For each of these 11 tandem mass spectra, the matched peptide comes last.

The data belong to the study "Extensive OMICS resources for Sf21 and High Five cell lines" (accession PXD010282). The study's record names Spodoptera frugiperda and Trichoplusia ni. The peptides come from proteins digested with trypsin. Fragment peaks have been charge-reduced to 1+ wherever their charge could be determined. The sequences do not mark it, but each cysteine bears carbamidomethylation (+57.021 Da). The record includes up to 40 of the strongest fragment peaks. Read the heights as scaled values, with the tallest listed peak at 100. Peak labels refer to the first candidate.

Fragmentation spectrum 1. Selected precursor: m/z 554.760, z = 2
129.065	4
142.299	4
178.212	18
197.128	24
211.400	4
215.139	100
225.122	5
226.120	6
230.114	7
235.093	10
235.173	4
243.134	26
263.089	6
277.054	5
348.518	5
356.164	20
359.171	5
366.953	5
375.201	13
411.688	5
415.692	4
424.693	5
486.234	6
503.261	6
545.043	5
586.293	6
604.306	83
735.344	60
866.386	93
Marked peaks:
mz,ion
375.201,y3 +NNK
503.261,y4 +Q
604.306,y5 +T
735.344,y6 +M
866.386,y7 +M
243.134,b2 +EI
486.234,y4-NH3
586.293,y5-H2O
359.171,y6-H2O 2+
424.693,y7-H2O 2+
225.122,b2-H2O
356.164,b3-H2O
215.139,a2
230.114,internal-TQ
235.093,internal-MM-CO
263.089,internal-MM
Ranking:
1. EIMMTQNNK (prob. 99%)
Calculated monoisotopic mass: 1107.5053 Da
Intensity explained: 83%
Bond coverage: 5 of 8
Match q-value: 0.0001
Order not shown by the fragments: E1-I2, N7-K9

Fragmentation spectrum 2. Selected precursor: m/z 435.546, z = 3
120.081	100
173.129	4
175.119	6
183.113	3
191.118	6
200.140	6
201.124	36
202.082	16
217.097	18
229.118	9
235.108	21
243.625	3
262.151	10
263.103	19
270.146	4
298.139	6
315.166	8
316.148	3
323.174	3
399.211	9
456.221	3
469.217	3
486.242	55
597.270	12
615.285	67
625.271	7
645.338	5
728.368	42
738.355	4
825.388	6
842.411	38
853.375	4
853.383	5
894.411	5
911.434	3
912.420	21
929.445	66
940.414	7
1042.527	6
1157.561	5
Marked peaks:
mz,ion
175.119,y1 +R
262.151,y2 +S
399.211,y3 +H
486.242,y4 +S
243.625,y4 2+
615.285,y5 +E
728.368,y6 +L
842.411,y7 +N
929.445,y8 +S
1042.527,y9 +L
1157.561,y10 +D
263.103,b2 +FD
469.217,y4-NH3
597.270,y5-H2O
825.388,y7-NH3
911.434,y8-H2O
912.420,y8-NH3
456.221,y8-H2O 2+
235.108,a2
173.129,internal-LS-CO
183.113,internal-LS-H2O
201.124,internal-LS
202.082,internal-SN
229.118,internal-DL
315.166,internal-LSN
120.081,immonium F
Ranking:
1. FDLSNLESHSR (prob. 99%)
Calculated monoisotopic mass: 1303.6157 Da
Intensity explained: 88%
Bond coverage: 10 of 10
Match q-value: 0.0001
Order not shown by the fragments: none

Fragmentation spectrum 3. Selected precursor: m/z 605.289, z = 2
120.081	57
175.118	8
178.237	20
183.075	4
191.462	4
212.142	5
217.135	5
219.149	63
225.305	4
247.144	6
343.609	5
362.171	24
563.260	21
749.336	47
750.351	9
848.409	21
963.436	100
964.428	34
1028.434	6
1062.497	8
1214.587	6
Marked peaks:
mz,ion
175.118,y1 +R
563.260,y4 +CLD
749.336,y5 +W
848.409,y6 +V
963.436,y7 +D
1062.497,y8 +V
247.144,b2 +FV
362.171,b3 +D
219.149,a2
120.081,immonium F
Ranking:
1. FVDVWCLDR (prob. 99%)
Calculated monoisotopic mass: 1208.5648 Da
Intensity explained: 78%
Bond coverage: 6 of 8
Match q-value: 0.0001
Order not shown by the fragments: C6-D8

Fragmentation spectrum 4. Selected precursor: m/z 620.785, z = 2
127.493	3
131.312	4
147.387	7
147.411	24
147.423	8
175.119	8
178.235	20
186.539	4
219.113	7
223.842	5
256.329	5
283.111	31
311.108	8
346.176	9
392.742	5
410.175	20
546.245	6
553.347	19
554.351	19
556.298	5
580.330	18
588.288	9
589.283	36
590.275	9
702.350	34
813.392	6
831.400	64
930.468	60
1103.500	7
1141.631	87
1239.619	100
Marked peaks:
mz,ion
175.119,y1 +R
702.350,y6
831.400,y7 +E
930.468,y8 +V
311.108,b2 +M(ox)Y
410.175,b3 +V
813.392,y7-H2O
346.176,b3-CH4SO
283.111,a2
Ranking:
1. M(ox)YVELGNNER (prob. 90%)
Calculated monoisotopic mass: 1239.5554 Da
Intensity explained: 37%
Bond coverage: 4 of 9
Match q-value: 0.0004
Order not shown by the fragments: M1-Y2, L5-E9

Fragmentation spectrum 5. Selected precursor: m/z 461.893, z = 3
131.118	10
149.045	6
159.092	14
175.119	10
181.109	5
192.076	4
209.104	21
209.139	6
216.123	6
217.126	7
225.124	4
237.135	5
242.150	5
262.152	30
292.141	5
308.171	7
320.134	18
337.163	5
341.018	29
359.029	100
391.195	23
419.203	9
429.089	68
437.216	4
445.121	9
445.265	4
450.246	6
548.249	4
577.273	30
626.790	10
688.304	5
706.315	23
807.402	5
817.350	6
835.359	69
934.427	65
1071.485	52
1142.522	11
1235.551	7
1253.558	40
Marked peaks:
mz,ion
175.119,y1 +R
262.152,y2 +S
391.195,y3 +E
577.273,y4 +W
706.315,y5 +E
835.359,y6 +E
934.427,y7 +V
1071.485,y8 +H
1142.522,y9 +A
242.150,b2 +LQ
450.246,b4 +AH
807.402,b7 +VEE
688.304,y5-H2O
817.350,y6-H2O
1253.558,y10-NH3
626.790,y10-H2O 2+
225.124,b2-NH3
181.109,internal-AH-CO
209.104,internal-AH
209.139,internal-HV-CO
237.135,internal-HV
308.171,internal-AHV
337.163,internal-QAH
437.216,internal-AHVE
159.092,immonium W
Ranking:
1. LQAHVEEWESR (prob. 99%)
Calculated monoisotopic mass: 1382.6579 Da
Intensity explained: 62%
Bond coverage: 9 of 10
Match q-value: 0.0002
Order not shown by the fragments: L1-Q2

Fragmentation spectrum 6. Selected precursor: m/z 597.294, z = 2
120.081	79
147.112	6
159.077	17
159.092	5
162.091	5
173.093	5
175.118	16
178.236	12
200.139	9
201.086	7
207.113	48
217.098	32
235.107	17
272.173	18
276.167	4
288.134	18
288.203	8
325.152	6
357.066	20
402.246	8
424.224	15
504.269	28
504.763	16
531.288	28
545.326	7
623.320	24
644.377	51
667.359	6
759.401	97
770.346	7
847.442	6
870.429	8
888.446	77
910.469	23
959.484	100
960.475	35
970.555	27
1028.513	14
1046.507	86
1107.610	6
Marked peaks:
mz,ion
175.118,y1 +R
288.203,y2 +I
402.246,y3 +N
531.288,y4 +E
644.377,y5 +L
759.401,y6 +D
888.446,y7 +E
959.484,y8 +A
1046.507,y9 +S
235.107,b2 +FS
870.429,y7-H2O
1028.513,y9-H2O
217.098,b2-H2O
288.134,b3-H2O
207.113,a2
159.077,internal-SA
173.093,internal-AE-CO
201.086,internal-AE
120.081,immonium F
Ranking:
1. FSAEDLENIR (prob. 99%)
Calculated monoisotopic mass: 1192.5724 Da
Intensity explained: 72%
Bond coverage: 9 of 9
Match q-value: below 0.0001
Order not shown by the fragments: none

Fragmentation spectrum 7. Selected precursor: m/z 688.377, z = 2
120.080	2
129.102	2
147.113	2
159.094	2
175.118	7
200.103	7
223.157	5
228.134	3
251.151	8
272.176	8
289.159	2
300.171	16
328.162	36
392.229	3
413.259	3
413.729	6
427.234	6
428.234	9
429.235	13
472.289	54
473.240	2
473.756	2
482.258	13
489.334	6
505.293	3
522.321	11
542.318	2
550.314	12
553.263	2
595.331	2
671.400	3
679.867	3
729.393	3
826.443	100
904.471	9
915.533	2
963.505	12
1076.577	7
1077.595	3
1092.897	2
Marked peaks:
mz,ion
175.118,y1 +R
472.289,y4 +PVT
729.393,y7 +AAD
826.443,y8 +P
413.729,y8 2+
963.505,y9 +H
482.258,y9 2+
1076.577,y10 +L
595.331,y11 2+ +L
300.171,b2 +WL
413.259,b3 +L
550.314,b4 +H
904.471,b8
272.176,a2
522.321,a4
679.867,precursor-NH3 2+
223.157,internal-LH-CO
251.151,internal-LH
159.094,immonium W
Ranking:
1. WLLHPAADPVTR (prob. 99%)
Calculated monoisotopic mass: 1374.7408 Da
Intensity explained: 72%
Bond coverage: 7 of 11
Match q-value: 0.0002
Order not shown by the fragments: A6-D8, P9-T11

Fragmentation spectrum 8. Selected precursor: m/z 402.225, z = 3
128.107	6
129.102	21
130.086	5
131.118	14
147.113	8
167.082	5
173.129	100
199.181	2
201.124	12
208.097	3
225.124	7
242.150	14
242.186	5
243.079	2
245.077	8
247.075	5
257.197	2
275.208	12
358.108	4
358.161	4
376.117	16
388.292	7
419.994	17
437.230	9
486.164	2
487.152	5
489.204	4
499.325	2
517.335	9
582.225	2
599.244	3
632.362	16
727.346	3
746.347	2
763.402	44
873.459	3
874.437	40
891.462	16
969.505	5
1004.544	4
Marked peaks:
mz,ion
147.113,y1 +K
275.208,y2 +K
388.292,y3 +L
517.335,y4 +E
632.362,y5 +D
763.402,y6 +M
891.462,y7 +Q
1004.544,y8 +L
201.124,b2 +SI
129.102,y1-H2O
130.086,y1-NH3
257.197,y2-H2O
499.325,y4-H2O
874.437,y7-NH3
437.230,y7-H2O 2+
173.129,a2
242.150,internal-LQ
242.186,internal-LK
245.077,internal-DE
247.075,internal-MD
358.108,internal-MDE-H2O
358.161,internal-DEL
376.117,internal-MDE
489.204,internal-MDEL
Ranking:
1. SILQMDELKK (prob. 99%)
Calculated monoisotopic mass: 1203.6533 Da
Intensity explained: 82%
Bond coverage: 8 of 9
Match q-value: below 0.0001
Order not shown by the fragments: S1-I2

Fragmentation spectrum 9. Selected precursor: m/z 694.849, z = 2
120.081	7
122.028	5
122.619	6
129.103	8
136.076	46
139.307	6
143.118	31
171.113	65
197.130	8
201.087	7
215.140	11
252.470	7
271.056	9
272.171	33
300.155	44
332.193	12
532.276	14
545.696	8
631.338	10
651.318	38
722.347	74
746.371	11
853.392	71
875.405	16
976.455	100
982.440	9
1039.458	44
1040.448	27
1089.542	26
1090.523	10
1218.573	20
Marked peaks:
mz,ion
332.193,y3 +ANK
532.276,y5 +AE
631.338,y6 +V
746.371,y7 +D
875.405,y8 +E
976.455,y9 +T
1089.542,y10 +L
1218.573,y11 +E
171.113,b2 +VA
300.155,b3 +E
129.103,y1-H2O
143.118,a2
197.130,internal-LT-H2O
201.087,internal-AE
215.140,internal-LT
Ranking:
1. VAELTEDVAEANK (prob. 99%)
Calculated monoisotopic mass: 1387.6831 Da
Intensity explained: 49%
Bond coverage: 8 of 12
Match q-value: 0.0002
Order not shown by the fragments: V1-A2, A9-E10, A11-K13

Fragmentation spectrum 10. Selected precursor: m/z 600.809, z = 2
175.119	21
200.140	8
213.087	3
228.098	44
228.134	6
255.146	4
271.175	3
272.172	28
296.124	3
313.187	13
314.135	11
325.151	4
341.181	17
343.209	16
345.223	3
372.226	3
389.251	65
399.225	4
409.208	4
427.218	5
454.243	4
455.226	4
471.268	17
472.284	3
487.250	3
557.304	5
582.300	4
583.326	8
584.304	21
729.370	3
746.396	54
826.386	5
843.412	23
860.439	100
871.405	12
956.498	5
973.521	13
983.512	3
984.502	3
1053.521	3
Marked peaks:
mz,ion
175.119,y1 +R
272.172,y2 +P
343.209,y3 +A
471.268,y4 +Q
746.396,y6 +FQ
860.439,y7 +N
973.521,y8 +L
228.098,b2 +(ac)-AN
341.181,b3 +L
455.226,b4 +N
255.146,y2-NH3
454.243,y4-NH3
582.300,y5-NH3
729.370,y6-NH3
843.412,y7-NH3
956.498,y8-NH3
313.187,a3
200.140,internal-NL-CO
228.134,internal-NL
Ranking:
1. (ac)-ANLNFQQAPR (prob. 99%)
Calculated monoisotopic mass: 1199.6047 Da
Intensity explained: 69%
Bond coverage: 7 of 9
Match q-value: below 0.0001
Order not shown by the fragments: A1-N2, F5-Q6

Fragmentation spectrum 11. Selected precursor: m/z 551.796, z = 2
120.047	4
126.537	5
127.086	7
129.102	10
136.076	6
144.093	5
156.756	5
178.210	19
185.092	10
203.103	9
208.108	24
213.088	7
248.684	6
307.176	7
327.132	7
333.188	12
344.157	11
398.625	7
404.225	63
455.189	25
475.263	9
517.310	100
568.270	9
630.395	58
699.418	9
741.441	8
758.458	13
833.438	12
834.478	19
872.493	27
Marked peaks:
mz,ion
333.188,y3 +TGR
404.225,y4 +A
517.310,y5 +L
630.395,y6 +L
758.458,y7 +Q
872.493,y8 +N
213.088,b2-H2O
327.132,b3-H2O
455.189,b4-H2O
568.270,b5-H2O
203.103,a2
344.157,internal-TNQ
Ranking:
1. ETNQLLATGR (prob. 99%)
Calculated monoisotopic mass: 1101.5778 Da
Intensity explained: 67%
Bond coverage: 6 of 9
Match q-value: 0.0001
Order not shown by the fragments: E1-T2, T8-R10